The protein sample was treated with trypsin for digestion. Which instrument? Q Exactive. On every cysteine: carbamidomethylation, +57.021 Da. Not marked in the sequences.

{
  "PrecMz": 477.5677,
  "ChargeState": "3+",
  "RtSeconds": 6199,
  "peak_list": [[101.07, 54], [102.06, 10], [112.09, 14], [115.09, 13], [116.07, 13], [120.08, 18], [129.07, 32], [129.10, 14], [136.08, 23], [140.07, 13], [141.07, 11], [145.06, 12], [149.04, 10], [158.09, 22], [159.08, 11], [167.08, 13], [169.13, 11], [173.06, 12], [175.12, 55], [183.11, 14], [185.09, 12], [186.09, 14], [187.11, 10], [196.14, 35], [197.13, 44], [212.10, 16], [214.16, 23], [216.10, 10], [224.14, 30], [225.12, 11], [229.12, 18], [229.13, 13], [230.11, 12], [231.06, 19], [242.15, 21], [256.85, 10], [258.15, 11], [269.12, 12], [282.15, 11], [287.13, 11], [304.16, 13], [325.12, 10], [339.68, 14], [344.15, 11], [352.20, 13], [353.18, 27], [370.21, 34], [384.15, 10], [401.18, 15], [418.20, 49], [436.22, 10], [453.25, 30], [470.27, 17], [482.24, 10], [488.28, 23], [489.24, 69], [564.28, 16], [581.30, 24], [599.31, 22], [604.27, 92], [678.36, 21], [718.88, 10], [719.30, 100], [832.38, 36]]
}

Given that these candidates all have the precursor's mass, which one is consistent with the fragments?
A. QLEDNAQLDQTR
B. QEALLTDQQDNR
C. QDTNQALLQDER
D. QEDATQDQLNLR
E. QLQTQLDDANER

Best fit: E

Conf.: 99%
Annotated peaks: 101.07 a1; 102.06 immonium E; 112.09 immonium R-NH3; 158.09 y1-NH3; 175.12 y1; 186.09 AN internal; 212.10 QT-H2O internal; 214.16 a2; 224.14 b2-H2O; 225.12 b2-NH3; 229.12 LD internal; 230.11 QT internal; 231.06 DD internal; 242.15 b2; 287.13 y2-NH3; 304.16 y2; 344.15 LDD internal; 352.20 b3-H2O; 353.18 b3-NH3; 370.21 b3; 401.18 y3-NH3; 418.20 y3; 453.25 b4-H2O; 489.24 y4; 581.30 b5-H2O; 599.31 b5; 604.27 y5; 719.30 y6; 832.38 y7